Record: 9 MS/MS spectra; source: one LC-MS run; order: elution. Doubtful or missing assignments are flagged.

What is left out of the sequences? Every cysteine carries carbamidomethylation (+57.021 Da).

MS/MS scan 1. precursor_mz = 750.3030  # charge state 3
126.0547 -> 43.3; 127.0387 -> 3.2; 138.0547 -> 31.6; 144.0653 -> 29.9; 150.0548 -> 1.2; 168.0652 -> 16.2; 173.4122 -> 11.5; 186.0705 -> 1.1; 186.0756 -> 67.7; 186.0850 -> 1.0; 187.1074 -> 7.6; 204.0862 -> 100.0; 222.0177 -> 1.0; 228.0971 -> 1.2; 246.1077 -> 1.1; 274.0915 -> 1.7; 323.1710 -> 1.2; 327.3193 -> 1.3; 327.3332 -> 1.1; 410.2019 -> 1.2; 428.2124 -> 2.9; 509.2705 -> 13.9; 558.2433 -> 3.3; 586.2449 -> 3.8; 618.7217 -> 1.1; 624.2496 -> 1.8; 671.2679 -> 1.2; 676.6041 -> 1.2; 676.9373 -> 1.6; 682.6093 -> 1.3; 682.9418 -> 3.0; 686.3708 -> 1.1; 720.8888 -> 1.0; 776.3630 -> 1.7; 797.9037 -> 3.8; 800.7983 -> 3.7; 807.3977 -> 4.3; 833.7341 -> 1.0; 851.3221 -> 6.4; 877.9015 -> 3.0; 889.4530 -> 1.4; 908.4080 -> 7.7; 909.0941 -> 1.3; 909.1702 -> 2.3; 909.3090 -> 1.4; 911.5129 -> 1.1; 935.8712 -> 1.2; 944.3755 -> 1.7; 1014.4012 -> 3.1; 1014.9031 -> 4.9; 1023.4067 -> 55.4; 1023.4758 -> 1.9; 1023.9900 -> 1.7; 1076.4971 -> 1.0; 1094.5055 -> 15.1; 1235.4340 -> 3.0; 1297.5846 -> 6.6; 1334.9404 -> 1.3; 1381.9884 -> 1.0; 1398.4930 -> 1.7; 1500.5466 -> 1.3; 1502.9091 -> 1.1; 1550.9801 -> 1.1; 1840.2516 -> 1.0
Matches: {"TGSVTTTYCCNQDHCNK + O-linked sugar of composition HexNAc1 (+203.079 Da) (site open)": "strong"}
Fragment matches:
- HexNAc fragment, 138.0547
- HexNAc fragment, 144.0653
- HexNAc-2H2O, 168.0652
- HexNAc-H2O, 186.0756
- internal SV, 187.1074
- HexNAc, 204.0862
- b3-H2O, 228.0971
- b3, 246.1077
- b5-H2O, 428.2124
- y4, 558.2433
- Y0^3, 682.6093
- Y0^3+i, 682.9418
- y12^2, 800.7983
- y13^2, 851.3221
- y15^2, 944.3755
- Y0^2, 1023.4067
- y9, 1235.4340
- y10, 1398.4930

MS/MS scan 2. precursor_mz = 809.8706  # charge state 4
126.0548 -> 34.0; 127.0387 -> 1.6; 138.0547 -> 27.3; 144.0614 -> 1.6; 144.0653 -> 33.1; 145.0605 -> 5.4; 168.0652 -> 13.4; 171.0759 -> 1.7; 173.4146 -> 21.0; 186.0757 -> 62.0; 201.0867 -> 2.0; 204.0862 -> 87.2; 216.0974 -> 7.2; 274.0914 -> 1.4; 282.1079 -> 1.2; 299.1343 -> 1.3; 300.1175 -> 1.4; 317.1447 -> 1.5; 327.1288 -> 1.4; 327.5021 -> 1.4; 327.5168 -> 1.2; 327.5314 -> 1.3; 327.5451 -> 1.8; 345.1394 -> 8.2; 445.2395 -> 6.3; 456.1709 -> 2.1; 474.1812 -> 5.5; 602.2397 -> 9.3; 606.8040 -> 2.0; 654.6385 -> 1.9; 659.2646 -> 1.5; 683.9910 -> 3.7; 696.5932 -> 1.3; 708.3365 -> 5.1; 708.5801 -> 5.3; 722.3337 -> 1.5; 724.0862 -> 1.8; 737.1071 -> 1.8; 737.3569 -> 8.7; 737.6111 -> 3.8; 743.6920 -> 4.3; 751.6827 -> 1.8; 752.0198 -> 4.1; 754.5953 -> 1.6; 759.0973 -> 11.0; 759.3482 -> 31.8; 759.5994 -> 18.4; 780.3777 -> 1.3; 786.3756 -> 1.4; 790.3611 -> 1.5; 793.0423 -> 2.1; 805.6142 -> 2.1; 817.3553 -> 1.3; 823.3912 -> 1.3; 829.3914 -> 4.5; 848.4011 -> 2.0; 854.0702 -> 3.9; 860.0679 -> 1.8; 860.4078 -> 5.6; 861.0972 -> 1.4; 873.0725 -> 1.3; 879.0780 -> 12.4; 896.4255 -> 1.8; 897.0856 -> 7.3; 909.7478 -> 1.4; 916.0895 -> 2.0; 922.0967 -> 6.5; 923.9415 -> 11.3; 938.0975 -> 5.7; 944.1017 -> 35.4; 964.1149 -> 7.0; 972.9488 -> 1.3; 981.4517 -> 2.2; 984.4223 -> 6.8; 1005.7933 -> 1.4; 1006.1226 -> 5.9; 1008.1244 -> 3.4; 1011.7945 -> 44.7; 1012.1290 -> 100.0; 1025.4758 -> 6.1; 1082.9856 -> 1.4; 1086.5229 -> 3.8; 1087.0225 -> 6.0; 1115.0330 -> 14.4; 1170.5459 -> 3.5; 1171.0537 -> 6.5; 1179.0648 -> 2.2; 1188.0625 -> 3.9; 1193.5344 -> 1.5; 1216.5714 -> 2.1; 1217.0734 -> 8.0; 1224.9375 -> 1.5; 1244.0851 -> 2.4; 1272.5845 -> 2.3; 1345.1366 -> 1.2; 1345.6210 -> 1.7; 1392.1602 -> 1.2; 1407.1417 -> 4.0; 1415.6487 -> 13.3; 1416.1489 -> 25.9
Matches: not identified

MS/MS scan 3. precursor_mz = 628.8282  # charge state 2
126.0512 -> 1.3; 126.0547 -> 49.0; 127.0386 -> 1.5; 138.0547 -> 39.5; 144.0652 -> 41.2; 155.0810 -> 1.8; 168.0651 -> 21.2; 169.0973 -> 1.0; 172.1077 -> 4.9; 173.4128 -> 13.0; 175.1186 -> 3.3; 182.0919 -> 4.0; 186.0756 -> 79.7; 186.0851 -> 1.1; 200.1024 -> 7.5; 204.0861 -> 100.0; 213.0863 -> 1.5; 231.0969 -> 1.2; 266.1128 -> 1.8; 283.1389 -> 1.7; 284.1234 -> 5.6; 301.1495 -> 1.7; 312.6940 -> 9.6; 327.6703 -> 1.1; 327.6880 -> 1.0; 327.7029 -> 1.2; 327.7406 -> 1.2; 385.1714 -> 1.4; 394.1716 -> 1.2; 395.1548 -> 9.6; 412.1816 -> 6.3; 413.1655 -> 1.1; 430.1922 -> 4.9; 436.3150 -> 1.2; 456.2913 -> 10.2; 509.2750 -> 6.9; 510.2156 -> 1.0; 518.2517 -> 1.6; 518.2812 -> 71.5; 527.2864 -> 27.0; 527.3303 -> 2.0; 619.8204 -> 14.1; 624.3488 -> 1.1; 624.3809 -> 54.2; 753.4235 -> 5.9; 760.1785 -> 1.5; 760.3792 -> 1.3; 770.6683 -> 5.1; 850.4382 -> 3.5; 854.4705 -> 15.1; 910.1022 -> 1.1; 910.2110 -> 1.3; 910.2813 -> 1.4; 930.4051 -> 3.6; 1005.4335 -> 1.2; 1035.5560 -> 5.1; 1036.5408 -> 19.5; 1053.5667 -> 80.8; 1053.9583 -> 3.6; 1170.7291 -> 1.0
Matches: {"QAT(O-HexNAc1)EPAPALR": "strong"}
Precursor error: +0.8 ppm
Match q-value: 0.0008
Taxon: Homo sapiens
Order taken from the database: Q1-A2, P7-L9
Fragment matches:
- HexNAc fragment, 138.0547
- HexNAc fragment, 144.0652
- HexNAc-2H2O, 168.0651
- internal PA, 169.0973
- a2, 172.1077
- y1, 175.1186
- b2-H2O, 182.0919
- HexNAc-H2O, 186.0756
- b2, 200.1024
- HexNAc, 204.0861
- internal TE-H2O, 213.0863
- internal TE, 231.0969
- b3-H2O, 283.1389
- b3-NH3, 284.1234
- b3, 301.1495
- y6^2, 312.6940
- b4-H2O, 412.1816
- b4-NH3, 413.1655
- b4, 430.1922
- y4, 456.2913
- b5-NH3, 510.2156
- Y0^2, 527.2864
- y5, 527.3303
- y6, 624.3809
- y7, 753.4235
- y8, 854.4705
- Y0, 1053.5667

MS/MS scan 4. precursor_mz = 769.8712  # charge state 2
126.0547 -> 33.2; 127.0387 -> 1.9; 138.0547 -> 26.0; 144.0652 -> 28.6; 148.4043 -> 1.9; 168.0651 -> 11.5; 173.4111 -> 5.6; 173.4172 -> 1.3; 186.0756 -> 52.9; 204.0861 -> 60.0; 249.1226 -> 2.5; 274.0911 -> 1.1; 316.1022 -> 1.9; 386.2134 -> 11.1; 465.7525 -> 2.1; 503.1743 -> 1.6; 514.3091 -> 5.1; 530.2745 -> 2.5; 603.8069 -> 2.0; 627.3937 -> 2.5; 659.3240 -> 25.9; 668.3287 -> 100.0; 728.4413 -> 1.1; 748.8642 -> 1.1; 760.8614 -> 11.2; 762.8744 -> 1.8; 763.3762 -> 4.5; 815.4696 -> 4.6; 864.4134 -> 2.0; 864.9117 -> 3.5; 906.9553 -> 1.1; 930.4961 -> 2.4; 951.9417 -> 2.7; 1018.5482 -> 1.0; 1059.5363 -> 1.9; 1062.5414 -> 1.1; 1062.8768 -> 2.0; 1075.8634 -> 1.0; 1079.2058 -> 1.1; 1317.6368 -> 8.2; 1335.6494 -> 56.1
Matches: {"EFEDSTLKPNR, carrying O-linked sugar of composition HexNAc1 (+203.079 Da) at an undetermined site": "strong"}
Fragment matches:
- HexNAc fragment, 138.0547
- HexNAc fragment, 144.0652
- HexNAc-2H2O, 168.0651
- HexNAc-H2O, 186.0756
- HexNAc, 204.0861
- a2, 249.1226
- y3, 386.2134
- y8^2, 465.7525
- b4-H2O, 503.1743
- y4, 514.3091
- y9^2, 530.2745
- y10^2, 603.8069
- y5, 627.3937
- Y0^2, 668.3287
- y6, 728.4413
- y7, 815.4696
- y8, 930.4961
- y9, 1059.5363
- Y0, 1335.6494

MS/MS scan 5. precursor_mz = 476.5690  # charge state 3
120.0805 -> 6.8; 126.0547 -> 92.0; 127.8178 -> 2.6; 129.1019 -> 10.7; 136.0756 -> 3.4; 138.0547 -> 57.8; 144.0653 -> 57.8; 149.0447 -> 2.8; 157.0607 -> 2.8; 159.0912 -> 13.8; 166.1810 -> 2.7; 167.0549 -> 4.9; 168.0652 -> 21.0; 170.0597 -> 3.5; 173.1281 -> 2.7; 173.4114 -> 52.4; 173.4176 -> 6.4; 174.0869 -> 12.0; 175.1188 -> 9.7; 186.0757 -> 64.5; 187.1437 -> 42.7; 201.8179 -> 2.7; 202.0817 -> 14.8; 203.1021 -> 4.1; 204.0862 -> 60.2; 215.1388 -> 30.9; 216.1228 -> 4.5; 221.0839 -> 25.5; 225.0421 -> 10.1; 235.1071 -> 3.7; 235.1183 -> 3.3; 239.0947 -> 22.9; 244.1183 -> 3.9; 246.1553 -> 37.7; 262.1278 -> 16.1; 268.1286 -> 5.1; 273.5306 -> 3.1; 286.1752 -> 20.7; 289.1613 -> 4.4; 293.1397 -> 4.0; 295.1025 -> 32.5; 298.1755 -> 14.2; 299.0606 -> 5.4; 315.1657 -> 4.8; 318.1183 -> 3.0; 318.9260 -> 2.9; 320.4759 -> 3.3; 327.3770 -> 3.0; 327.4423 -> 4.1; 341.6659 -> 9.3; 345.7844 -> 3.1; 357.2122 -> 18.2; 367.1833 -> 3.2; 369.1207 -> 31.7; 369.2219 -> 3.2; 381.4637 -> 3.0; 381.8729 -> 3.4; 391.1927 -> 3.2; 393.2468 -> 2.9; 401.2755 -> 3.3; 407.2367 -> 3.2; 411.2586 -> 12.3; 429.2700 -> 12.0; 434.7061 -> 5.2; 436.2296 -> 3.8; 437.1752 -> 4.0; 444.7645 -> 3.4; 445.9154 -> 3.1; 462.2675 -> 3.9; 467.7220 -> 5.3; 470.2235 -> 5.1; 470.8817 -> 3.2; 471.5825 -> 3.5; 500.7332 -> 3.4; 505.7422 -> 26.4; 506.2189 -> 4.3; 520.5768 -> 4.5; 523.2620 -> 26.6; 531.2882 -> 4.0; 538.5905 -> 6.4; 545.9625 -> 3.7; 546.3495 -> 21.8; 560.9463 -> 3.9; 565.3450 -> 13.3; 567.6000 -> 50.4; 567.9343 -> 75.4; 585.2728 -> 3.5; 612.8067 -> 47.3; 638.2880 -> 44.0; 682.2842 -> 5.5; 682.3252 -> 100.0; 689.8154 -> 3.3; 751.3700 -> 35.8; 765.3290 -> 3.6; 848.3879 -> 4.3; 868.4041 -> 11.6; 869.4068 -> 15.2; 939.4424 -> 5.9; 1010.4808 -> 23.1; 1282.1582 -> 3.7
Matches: {"TIAAWPHSDAR with O-linked sugar of composition HexNAc1 (+203.079 Da); the site is not settled": "strong"}
Fragment matches:
- HexNAc fragment, 138.0547
- HexNAc fragment, 144.0653
- W immonium, 159.0912
- HexNAc-2H2O, 168.0652
- y1, 175.1188
- HexNAc-H2O, 186.0757
- a2, 187.1437
- HexNAc, 204.0862
- b2, 215.1388
- internal PH, 235.1183
- y2, 246.1553
- b3, 286.1752
- y5^2, 293.1397
- y6^2, 341.6659
- b4, 357.2122
- y7^2, 434.7061
- internal PHSD, 437.1752
- y8^2, 470.2235
- y9^2, 505.7422
- y5, 585.2728
- Y0^2, 612.8067
- y6, 682.3252
- y7, 868.4041
- y8, 939.4424
- y9, 1010.4808

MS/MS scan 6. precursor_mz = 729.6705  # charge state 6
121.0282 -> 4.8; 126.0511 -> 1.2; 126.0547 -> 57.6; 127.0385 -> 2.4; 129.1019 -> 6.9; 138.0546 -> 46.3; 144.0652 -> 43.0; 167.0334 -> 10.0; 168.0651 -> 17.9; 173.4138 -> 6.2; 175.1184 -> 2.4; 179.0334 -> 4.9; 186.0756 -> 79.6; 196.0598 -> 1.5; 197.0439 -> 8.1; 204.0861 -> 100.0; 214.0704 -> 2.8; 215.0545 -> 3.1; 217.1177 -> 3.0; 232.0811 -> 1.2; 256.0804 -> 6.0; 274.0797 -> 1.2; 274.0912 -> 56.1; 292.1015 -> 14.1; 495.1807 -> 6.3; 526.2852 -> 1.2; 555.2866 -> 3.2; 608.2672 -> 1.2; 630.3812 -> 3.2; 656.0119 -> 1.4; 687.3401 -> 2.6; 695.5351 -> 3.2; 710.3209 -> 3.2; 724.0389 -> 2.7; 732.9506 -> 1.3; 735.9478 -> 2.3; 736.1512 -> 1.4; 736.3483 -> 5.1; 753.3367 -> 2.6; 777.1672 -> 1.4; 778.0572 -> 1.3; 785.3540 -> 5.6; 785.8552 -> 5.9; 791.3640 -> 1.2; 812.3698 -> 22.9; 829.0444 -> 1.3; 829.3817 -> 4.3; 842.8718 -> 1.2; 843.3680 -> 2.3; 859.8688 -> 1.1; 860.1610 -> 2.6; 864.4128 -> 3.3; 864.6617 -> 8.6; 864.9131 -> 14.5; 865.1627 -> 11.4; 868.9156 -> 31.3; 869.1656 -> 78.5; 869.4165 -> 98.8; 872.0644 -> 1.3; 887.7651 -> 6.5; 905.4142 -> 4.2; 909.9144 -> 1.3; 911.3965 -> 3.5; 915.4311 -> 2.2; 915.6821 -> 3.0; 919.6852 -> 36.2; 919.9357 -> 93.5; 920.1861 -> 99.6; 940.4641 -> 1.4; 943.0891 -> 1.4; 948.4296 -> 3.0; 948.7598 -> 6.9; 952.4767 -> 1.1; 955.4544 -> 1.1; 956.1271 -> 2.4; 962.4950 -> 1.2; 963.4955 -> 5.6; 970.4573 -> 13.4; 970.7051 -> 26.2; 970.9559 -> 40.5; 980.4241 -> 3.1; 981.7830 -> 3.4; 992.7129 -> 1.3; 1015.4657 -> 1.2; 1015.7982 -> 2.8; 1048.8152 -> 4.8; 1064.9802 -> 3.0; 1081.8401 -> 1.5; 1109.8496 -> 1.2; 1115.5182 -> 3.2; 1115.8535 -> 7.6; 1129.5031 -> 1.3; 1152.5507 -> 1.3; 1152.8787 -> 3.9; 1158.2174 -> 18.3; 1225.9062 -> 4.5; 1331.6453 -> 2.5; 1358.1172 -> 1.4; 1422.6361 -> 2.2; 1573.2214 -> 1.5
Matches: {"KTVTTVETQNLEGLHHDGQFCHKPCPPGER + O-linked sugar of composition HexNAc3NeuAc1 (+900.334 Da) (site open)": "strong"}
Fragment matches:
- HexNAc fragment, 138.0546
- HexNAc fragment, 144.0652
- HexNAc-2H2O, 168.0651
- y1, 175.1184
- HexNAc-H2O, 186.0756
- HexNAc, 204.0861
- NeuAc-H2O, 274.0912
- NeuAc, 292.1015
- y5, 555.2866
- b6, 630.3812
- y18^3, 710.3209
- Y1^5, 735.9478
- Y1^5+i, 736.1512
- Y1^5+2i, 736.3483
- y19^3, 753.3367
- y13^2, 785.3540
- y13^2+i, 785.8552
- y7, 812.3698
- y21^3, 829.0444
- y14^2, 842.8718
- y14^2+i, 843.3680
- Y0^4, 868.9156
- Y0^4+i, 869.1656
- Y0^4+2i, 869.4165
- b23^3, 887.7651
- y23^3, 905.4142
- y15^2, 911.3965
- Y1^4, 919.6852
- Y1^4+i, 919.9357
- Y1^4+2i, 920.1861
- y8, 940.4641
- y24^3, 948.4296
- y24^3+i, 948.7598
- b17^2, 952.4767
- y27^3, 1048.8152
- y18^2, 1064.9802
- y28^3, 1081.8401
- y29^3, 1115.5182
- y29^3+i, 1115.8535
- y19^2, 1129.5031
- Y0^3, 1158.2174
- Y1^3, 1225.9062

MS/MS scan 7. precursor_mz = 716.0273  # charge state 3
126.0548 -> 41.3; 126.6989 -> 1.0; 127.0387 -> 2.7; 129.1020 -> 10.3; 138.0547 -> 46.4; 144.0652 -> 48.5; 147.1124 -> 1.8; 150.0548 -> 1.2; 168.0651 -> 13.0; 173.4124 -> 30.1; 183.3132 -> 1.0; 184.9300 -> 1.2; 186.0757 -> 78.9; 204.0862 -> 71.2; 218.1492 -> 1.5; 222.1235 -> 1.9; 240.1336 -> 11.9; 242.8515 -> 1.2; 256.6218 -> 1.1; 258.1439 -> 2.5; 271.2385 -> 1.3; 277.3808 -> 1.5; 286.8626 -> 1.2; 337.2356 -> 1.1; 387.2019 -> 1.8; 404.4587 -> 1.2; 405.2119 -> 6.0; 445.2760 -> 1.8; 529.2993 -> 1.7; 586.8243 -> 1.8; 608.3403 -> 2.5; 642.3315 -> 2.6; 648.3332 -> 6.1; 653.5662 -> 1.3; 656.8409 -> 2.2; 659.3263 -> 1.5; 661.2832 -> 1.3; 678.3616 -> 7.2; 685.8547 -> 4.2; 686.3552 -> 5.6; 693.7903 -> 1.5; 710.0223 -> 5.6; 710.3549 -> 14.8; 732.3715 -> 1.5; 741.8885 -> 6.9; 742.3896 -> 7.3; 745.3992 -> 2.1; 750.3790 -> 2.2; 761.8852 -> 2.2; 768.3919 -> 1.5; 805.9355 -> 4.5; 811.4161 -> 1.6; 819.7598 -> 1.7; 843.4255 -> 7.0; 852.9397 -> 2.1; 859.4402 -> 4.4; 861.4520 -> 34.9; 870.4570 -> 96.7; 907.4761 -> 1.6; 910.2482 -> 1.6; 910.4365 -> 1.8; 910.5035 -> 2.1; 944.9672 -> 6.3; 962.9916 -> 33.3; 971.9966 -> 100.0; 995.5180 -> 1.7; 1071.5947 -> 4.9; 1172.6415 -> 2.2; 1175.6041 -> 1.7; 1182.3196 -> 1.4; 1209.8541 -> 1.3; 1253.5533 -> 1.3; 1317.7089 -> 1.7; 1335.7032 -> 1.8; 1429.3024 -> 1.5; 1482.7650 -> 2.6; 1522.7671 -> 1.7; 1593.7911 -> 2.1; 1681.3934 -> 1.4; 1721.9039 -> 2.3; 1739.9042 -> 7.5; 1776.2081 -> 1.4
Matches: {"EKFYT(O-HexNAc2)VINHYNLAK": "strong"}
Precursor error: -1.4 ppm
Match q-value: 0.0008
Taxon: Homo sapiens
Order taken from the database: N11-L12
Fragment matches:
- y1-H2O, 129.1020
- HexNAc fragment, 138.0547
- HexNAc fragment, 144.0652
- y1, 147.1124
- HexNAc-2H2O, 168.0651
- HexNAc-H2O, 186.0757
- HexNAc, 204.0862
- y2, 218.1492
- b2-H2O, 240.1336
- b2, 258.1439
- b3-H2O, 387.2019
- b3, 405.2119
- y4, 445.2760
- y10^2, 586.8243
- y5, 608.3403
- y12^2, 741.8885
- y12^2+i, 742.3896
- y6, 745.3992
- b6-H2O, 750.3790
- b12^2, 761.8852
- b6, 768.3919
- y13^2, 805.9355
- y7, 859.4402
- Y0^2, 870.4570
- Y1^2, 971.9966
- b8, 995.5180
- y9, 1071.5947
- y10, 1172.6415
- y11, 1335.7032
- y12, 1482.7650
- b12, 1522.7671
- b13, 1593.7911
- Y0, 1739.9042

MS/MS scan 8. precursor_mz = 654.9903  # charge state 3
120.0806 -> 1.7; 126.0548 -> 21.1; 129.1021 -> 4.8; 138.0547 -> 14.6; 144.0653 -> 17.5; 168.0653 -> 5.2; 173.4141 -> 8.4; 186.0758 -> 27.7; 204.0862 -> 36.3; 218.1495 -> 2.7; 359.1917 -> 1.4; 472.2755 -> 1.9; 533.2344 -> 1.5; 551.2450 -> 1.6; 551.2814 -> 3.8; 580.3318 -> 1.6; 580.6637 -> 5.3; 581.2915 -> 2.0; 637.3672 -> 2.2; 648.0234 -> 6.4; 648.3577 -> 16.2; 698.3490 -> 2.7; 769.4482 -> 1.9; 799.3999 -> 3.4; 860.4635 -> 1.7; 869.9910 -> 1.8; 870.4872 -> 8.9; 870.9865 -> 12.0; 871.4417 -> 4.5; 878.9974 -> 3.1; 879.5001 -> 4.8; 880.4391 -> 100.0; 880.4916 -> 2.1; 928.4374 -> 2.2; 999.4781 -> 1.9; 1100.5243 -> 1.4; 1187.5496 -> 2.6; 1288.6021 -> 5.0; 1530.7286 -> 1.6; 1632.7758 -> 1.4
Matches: {"KTEITSTAETFGFEAK plus O-linked sugar of composition HexNAc1 (+203.079 Da), site not determined": "strong"}
Fragment matches:
- F immonium, 120.0806
- y1-H2O, 129.1021
- HexNAc fragment, 138.0547
- HexNAc fragment, 144.0653
- HexNAc-2H2O, 168.0653
- HexNAc-H2O, 186.0758
- HexNAc, 204.0862
- y2, 218.1495
- b3, 359.1917
- b4, 472.2755
- y5, 551.2814
- y6, 698.3490
- y7, 799.3999
- Y0^2, 880.4391
- y8, 928.4374
- y9, 999.4781
- y10, 1100.5243
- y11, 1187.5496
- y12, 1288.6021
- y14, 1530.7286

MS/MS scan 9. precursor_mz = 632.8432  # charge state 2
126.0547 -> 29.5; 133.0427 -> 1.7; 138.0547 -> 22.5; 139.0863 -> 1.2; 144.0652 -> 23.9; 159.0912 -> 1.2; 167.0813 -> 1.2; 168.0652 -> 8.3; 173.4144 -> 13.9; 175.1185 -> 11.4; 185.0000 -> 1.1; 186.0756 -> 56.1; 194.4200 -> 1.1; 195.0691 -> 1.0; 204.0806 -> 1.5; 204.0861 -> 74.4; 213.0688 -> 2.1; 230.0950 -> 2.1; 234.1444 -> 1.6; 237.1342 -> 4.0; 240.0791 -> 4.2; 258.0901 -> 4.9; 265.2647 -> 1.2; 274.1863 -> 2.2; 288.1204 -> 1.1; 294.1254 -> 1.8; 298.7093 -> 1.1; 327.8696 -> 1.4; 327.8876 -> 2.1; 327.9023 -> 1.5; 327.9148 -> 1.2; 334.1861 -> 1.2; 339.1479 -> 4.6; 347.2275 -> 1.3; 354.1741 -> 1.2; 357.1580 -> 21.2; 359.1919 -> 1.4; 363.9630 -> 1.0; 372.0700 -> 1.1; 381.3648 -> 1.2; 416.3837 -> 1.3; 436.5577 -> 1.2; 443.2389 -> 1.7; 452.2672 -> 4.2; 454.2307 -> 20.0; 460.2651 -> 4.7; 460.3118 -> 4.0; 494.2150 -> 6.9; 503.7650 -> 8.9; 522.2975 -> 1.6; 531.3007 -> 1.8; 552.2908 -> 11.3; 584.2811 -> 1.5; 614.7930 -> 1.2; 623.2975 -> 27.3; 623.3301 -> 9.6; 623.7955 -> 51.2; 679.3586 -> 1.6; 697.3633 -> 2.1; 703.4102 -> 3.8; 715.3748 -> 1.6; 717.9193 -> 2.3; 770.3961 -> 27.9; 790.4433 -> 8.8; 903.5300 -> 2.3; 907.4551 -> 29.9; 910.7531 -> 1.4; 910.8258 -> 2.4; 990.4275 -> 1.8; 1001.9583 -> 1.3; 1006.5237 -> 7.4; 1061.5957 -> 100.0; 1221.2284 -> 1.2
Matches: {"GTLSGWILSK plus O-linked sugar of composition HexNAc1 (+203.079 Da), site not determined": "strong"}
Fragment matches:
- HexNAc fragment, 138.0547
- HexNAc fragment, 144.0652
- W immonium, 159.0912
- HexNAc-2H2O, 168.0652
- HexNAc-H2O, 186.0756
- HexNAc, 204.0861
- y2, 234.1444
- y3, 347.2275
- b4, 359.1919
- y8^2, 452.2672
- y4, 460.3118
- Y0^2, 531.3007
- b6-H2O, 584.2811
- b7-H2O, 697.3633
- y6, 703.4102
- b7, 715.3748
- y7, 790.4433
- y8, 903.5300
- Y0, 1061.5957

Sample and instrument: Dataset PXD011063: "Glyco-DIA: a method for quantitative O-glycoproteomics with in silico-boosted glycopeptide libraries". The sample under study is from Homo sapiens. Experimental condition: material: cells; extract: tryptic digest, VVA lectin enrichment (Tn glycopeptides). Protease: trypsin. These are HCD spectra acquired on Orbitrap Fusion.